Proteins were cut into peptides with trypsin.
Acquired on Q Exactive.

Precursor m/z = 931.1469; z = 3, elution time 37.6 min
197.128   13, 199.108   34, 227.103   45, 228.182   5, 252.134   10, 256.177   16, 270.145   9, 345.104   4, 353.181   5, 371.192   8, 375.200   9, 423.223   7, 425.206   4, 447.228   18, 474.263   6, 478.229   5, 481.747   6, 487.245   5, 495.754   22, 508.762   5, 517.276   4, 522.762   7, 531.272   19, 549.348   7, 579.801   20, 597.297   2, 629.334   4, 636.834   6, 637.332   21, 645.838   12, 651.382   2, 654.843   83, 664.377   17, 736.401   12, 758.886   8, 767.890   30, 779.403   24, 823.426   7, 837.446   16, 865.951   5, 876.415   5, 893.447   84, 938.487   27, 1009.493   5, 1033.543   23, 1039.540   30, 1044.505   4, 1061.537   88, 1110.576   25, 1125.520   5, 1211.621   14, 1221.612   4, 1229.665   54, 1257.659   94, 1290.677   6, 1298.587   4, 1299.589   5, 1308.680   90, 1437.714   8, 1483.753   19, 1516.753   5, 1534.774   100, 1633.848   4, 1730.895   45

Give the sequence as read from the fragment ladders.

Precursor: m/z 931.1469; charge: 3+; neutral mass: 2790.419 Da.

y fragments, read from the C-terminus, starting with one water and one proton (19.018):
y? 375.200: +356.182 = a stretch that the mass alone does not identify
y? 474.263: +99.063 = V
y? 637.332: +163.069 = Y
y? 736.401: +99.069 = V
y? 837.446: +101.045 = T
y? 938.487: +101.041 = T
y? 1039.540: +101.053 = T
y? 1110.576: +71.036 = A
y? 1211.621: +101.045 = T
y? 1308.680: +97.059 = P
y? 1437.714: +129.034 = E
y? 1534.774: +97.060 = P
y? 1633.848: +99.074 = V
y? 1730.895: +97.047 = P
From: last y ion; to: whole peptide (MH+); difference: 1060.53 = a stretch that the mass alone does not identify

From a start of one proton (1.007), the b ions read from the N-terminal end:
b2 256.177: +255.170 = possibly R + V
b? 549.348: +293.171 = possibly H + R
b? 664.377: +115.029 = D
b? 779.403: +115.026 = D
b? 893.447: +114.044 = N
b? 1061.537: +168.090 = possibly A + P
b? 1257.659: +196.122 = possibly P + V
b? 1483.753: +226.094 = possibly E + P

From these steps alone: <255.170><293.171>DDN<168.090>PVPEPTATTTVYV<356.182>.

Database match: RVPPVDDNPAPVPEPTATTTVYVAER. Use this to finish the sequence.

The gap of 255.170 is RV, calculated 255.170.
The gap of 293.171 is PPV, calculated 293.174.
The gap of 168.090 is PA, calculated 168.090.
The gap of 356.182 is AER, calculated 356.181.
Whole peptide: calculated 2790.419 Da, measured 2790.419.

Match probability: 99%
Fragment annotation: 1534.774 = y14, 1257.659 = b12, 1308.680 = y12, 1061.537 = b10, 893.447 = b8, 654.843 = y12++, 1229.665 = a12, 227.103 = int. PE, 1730.895 = y16, 199.108 = int. PT, 767.890 = y14++, 1039.540 = y9, 938.487 = y8, 1110.576 = y10, 779.403 = b7, 1033.543 = a10, 495.754 = b9++, 637.332 = y5, 579.801 = b11++, 531.272 = b10++, 1483.753 = b14, 447.228 = b8++, 664.377 = b6, 256.177 = b2, 837.446 = y7, 1211.621 = y11, 197.128 = int. VP, 645.838 = y12-H2O++, 736.401 = y6, 252.134 = int. PTA-H2O, 375.200 = y3, 270.145 = int. PTA, 371.192 = int. PTAT, 758.886 = y14-H2O++, 1437.714 = y13, 522.762 = b10-NH3++, 423.223 = int. PVPE, 549.348 = b5, 1290.677 = y12-H2O, 474.263 = y4, 228.182 = a2, 865.951 = y16++, 1516.753 = y14-H2O, 876.415 = b8-NH3, 487.245 = b9-NH3++, 629.334 = b12++, 425.206 = int. PEPT, 1633.848 = y15, 1044.505 = b10-NH3, 345.104 = int. DDN